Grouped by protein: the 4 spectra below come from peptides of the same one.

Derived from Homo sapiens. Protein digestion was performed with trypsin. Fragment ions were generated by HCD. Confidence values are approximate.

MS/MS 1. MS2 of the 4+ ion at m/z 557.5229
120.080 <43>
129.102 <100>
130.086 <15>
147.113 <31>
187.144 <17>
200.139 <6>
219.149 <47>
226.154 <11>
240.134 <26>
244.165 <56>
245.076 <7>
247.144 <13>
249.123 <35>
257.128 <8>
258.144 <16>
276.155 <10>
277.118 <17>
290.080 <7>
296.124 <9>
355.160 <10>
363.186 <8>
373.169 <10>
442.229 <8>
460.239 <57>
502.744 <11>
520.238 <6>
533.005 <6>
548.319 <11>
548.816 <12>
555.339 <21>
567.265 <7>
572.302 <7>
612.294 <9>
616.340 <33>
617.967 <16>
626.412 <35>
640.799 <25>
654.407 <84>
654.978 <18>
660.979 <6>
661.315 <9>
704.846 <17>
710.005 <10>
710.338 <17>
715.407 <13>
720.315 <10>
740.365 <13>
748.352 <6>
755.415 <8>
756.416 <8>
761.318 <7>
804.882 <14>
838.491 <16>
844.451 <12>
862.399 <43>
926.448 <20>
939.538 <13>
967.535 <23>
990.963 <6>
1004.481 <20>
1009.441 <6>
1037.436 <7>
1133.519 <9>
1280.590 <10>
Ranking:
1) VFEKDEAKFEC[Carbamidomethyl]EVSREPK: firm, 99%
Ion assignments:
120.080 <43> (imm(F))
129.102 <100> (y1-H2O)
130.086 <15> (y1-NH3)
147.113 <31> (y1)
187.144 <17> (?)
200.139 <6> (int AK)
219.149 <47> (a2)
226.154 <11> (y2-H2O)
240.134 <26> (int EK-H2O)
244.165 <56> (y2)
245.076 <7> (int DE)
247.144 <13> (b2)
249.123 <35> (int FE-CO)
257.128 <8> (?)
258.144 <16> (int EK)
276.155 <10> (?)
277.118 <17> (int FE)
290.080 <7> (int EC[Carbamidomethyl])
296.124 <9> (?)
355.160 <10> (int EKD-H2O)
363.186 <8> (?)
373.169 <10> (int EKD)
442.229 <8> (?)
460.239 <57> (?)
502.744 <11> (y8(2+))
520.238 <6> (int FEKD)
533.005 <6> (?)
548.319 <11> (?)
548.816 <12> (?)
555.339 <21> (?)
567.265 <7> (y9(2+))
572.302 <7> (?)
612.294 <9> (b10(2+))
616.340 <33> (y5)
617.967 <16> (y15(3+))
626.412 <35> (?)
640.799 <25> (y10(2+))
654.407 <84> (?)
654.978 <18> (?)
660.979 <6> (y16(3+))
661.315 <9> (y16(3+) M+1)
704.846 <17> (y11(2+))
710.005 <10> (y17(3+))
710.338 <17> (y17(3+) M+1)
715.407 <13> (y6)
720.315 <10> (?)
740.365 <13> (y12(2+))
748.352 <6> (b6)
755.415 <8> (?)
756.416 <8> (?)
761.318 <7> (?)
804.882 <14> (y13(2+))
838.491 <16> (?)
844.451 <12> (y7)
862.399 <43> (y14(2+))
926.448 <20> (y15(2+))
939.538 <13> (?)
967.535 <23> (?)
990.963 <6> (y16(2+))
1004.481 <20> (y8)
1009.441 <6> (?)
1037.436 <7> (?)
1133.519 <9> (y9)
1280.590 <10> (y10)

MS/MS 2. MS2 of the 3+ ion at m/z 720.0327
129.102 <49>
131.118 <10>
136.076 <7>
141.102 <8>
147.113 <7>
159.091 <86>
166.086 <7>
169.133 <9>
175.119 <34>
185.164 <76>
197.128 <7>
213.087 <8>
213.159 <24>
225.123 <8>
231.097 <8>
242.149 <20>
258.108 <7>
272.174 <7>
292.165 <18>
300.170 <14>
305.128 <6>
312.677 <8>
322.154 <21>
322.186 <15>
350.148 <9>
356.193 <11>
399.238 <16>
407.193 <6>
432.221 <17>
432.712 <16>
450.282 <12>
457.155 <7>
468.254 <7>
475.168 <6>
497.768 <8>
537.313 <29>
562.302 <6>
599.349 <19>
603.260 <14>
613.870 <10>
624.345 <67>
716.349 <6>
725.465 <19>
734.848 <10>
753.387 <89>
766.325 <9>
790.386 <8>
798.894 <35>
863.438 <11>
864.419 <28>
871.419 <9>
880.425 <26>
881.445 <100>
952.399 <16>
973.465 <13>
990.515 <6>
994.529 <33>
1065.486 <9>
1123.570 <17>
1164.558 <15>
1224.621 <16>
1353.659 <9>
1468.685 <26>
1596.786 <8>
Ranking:
1) VLWYKDETEIQESSKFR: firm, 99%
Ion assignments:
129.102 <49> (?)
131.118 <10> (?)
136.076 <7> (imm(Y))
141.102 <8> (?)
147.113 <7> (?)
159.091 <86> (imm(W))
166.086 <7> (?)
169.133 <9> (?)
175.119 <34> (y1)
185.164 <76> (a2)
197.128 <7> (?)
213.087 <8> (int ET-H2O)
213.159 <24> (b2)
225.123 <8> (?)
231.097 <8> (int ET)
242.149 <20> (int IQ)
258.108 <7> (int QE)
272.174 <7> (int LW-CO)
292.165 <18> (int YK)
300.170 <14> (int LW)
305.128 <6> (?)
312.677 <8> (y5(2+))
322.154 <21> (int WY-CO)
322.186 <15> (y2)
350.148 <9> (int WY)
356.193 <11> (?)
399.238 <16> (b3)
407.193 <6> (int YKD)
432.221 <17> (y7-H2O(2+))
432.712 <16> (y7-NH3(2+))
450.282 <12> (y3)
457.155 <7> (?)
468.254 <7> (?)
475.168 <6> (int DETE)
497.768 <8> (y8(2+))
537.313 <29> (y4)
562.302 <6> (b4)
599.349 <19> (?)
603.260 <14> (?)
613.870 <10> (?)
624.345 <67> (y5)
716.349 <6> (?)
725.465 <19> (?)
734.848 <10> (y12(2+))
753.387 <89> (y6)
766.325 <9> (?)
790.386 <8> (y13-NH3(2+))
798.894 <35> (y13(2+))
863.438 <11> (y7-H2O)
864.419 <28> (y7-NH3)
871.419 <9> (y14-H2O(2+))
880.425 <26> (y14(2+))
881.445 <100> (y7)
952.399 <16> (?)
973.465 <13> (y15(2+))
990.515 <6> (?)
994.529 <33> (y8)
1065.486 <9> (?)
1123.570 <17> (y9)
1164.558 <15> (b9)
1224.621 <16> (y10)
1353.659 <9> (y11)
1468.685 <26> (y12)
1596.786 <8> (y13)

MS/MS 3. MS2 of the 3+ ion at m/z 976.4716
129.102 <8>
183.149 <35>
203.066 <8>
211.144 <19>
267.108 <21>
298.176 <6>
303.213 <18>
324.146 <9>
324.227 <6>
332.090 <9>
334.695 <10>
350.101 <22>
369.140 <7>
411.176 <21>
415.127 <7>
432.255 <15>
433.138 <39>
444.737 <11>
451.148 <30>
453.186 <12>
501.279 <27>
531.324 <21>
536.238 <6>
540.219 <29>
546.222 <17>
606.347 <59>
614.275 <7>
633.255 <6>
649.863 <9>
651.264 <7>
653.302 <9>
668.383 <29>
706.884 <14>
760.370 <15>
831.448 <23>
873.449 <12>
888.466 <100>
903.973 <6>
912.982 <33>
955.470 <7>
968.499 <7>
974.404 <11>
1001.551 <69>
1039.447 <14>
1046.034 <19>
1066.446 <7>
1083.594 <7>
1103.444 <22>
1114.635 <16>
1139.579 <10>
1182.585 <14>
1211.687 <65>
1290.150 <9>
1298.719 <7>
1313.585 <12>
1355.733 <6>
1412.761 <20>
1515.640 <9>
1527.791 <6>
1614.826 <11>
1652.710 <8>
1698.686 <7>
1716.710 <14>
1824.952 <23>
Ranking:
1) DSM[Oxidation]TISWHEPLSDGGSPILGYHVERK: firm, 99%
Ion assignments:
129.102 <8> (y1-H2O)
183.149 <35> (int PL-CO)
203.066 <8> (b2)
211.144 <19> (int PL)
267.108 <21> (int HE)
298.176 <6> (int PLS)
303.213 <18> (y2)
324.146 <9> (int WH)
324.227 <6> (int PIL)
332.090 <9> (b3-H2O)
334.695 <10> (y5(2+))
350.101 <22> (b3)
369.140 <7> (?)
411.176 <21> (int SWH)
415.127 <7> (?)
432.255 <15> (y3)
433.138 <39> (b4-H2O)
444.737 <11> (y7(2+))
451.148 <30> (b4)
453.186 <12> (int WHE)
501.279 <27> (y8(2+))
531.324 <21> (y4)
536.238 <6> (?)
540.219 <29> (int SWHE)
546.222 <17> (b5-H2O)
606.347 <59> (y10(2+))
614.275 <7> (?)
633.255 <6> (b6-H2O)
649.863 <9> (y11(2+))
651.264 <7> (b6)
653.302 <9> (?)
668.383 <29> (y5)
706.884 <14> (y13(2+))
760.370 <15> (?)
831.448 <23> (y6)
873.449 <12> (?)
888.466 <100> (y7)
903.973 <6> (y17-H2O(2+))
912.982 <33> (y17(2+))
955.470 <7> (?)
968.499 <7> (y18-H2O(2+))
974.404 <11> (b8)
1001.551 <69> (y8)
1039.447 <14> (b9-CH4SO)
1046.034 <19> (y19(2+))
1066.446 <7> (?)
1083.594 <7> (?)
1103.444 <22> (b9)
1114.635 <16> (y9)
1139.579 <10> (?)
1182.585 <14> (y21(2+))
1211.687 <65> (y10)
1290.150 <9> (?)
1298.719 <7> (y11)
1313.585 <12> (b11)
1355.733 <6> (y12)
1412.761 <20> (y13)
1515.640 <9> (b13)
1527.791 <6> (y14)
1614.826 <11> (y15)
1652.710 <8> (b16-CH4SO)
1698.686 <7> (?)
1716.710 <14> (b16)
1824.952 <23> (y17)

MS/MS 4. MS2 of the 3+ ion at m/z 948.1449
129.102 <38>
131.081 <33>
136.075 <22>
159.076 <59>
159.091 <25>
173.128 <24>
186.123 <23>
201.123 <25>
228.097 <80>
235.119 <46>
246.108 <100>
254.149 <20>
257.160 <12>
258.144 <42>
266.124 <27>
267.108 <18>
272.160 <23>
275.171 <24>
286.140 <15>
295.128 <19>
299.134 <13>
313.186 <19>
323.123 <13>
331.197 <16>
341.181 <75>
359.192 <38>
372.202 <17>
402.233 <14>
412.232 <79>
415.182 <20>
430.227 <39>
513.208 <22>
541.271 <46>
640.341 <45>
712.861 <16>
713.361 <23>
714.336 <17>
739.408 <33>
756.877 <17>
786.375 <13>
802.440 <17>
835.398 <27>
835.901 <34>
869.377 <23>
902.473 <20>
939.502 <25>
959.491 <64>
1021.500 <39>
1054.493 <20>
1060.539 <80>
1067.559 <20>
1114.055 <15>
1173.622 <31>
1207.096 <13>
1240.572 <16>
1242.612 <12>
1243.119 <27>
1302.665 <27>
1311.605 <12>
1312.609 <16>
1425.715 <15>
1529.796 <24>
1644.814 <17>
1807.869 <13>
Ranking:
1) SASLAWGKPHYDGGLEITGYVVEHQK: firm, 99%
Ion assignments:
129.102 <38> (y1-H2O)
131.081 <33> (a2)
136.075 <22> (imm(Y))
159.076 <59> (b2)
159.091 <25> (imm(W))
173.128 <24> (int SL-CO)
186.123 <23> (int GK)
201.123 <25> (int SL)
228.097 <80> (b3-H2O)
235.119 <46> (int PH)
246.108 <100> (b3)
254.149 <20> (int ASL-H2O)
257.160 <12> (y2-H2O)
258.144 <42> (y2-NH3)
266.124 <27> (int HQ)
267.108 <18> (int EH)
272.160 <23> (int ASL)
275.171 <24> (y2)
286.140 <15> (?)
295.128 <19> (?)
299.134 <13> (?)
313.186 <19> (?)
323.123 <13> (?)
331.197 <16> (a4)
341.181 <75> (b4-H2O)
359.192 <38> (b4)
372.202 <17> (int WGK)
402.233 <14> (a5)
412.232 <79> (y3)
415.182 <20> (?)
430.227 <39> (b5)
513.208 <22> (int PHYD)
541.271 <46> (y4)
640.341 <45> (y5)
712.861 <16> (?)
713.361 <23> (?)
714.336 <17> (b14(2+))
739.408 <33> (y6)
756.877 <17> (?)
786.375 <13> (?)
802.440 <17> (?)
835.398 <27> (b16(2+))
835.901 <34> (b16(2+) M+1)
869.377 <23> (?)
902.473 <20> (y7)
939.502 <25> (?)
959.491 <64> (y8)
1021.500 <39> (y18(2+))
1054.493 <20> (?)
1060.539 <80> (y9)
1067.559 <20> (?)
1114.055 <15> (y20(2+))
1173.622 <31> (y10)
1207.096 <13> (y21(2+))
1240.572 <16> (?)
1242.612 <12> (y22(2+))
1243.119 <27> (y22(2+) M+1)
1302.665 <27> (y11)
1311.605 <12> (?)
1312.609 <16> (?)
1425.715 <15> (?)
1529.796 <24> (y14)
1644.814 <17> (y15)
1807.869 <13> (y16)

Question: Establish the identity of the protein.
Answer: Titin (TTN, Q8WZ42).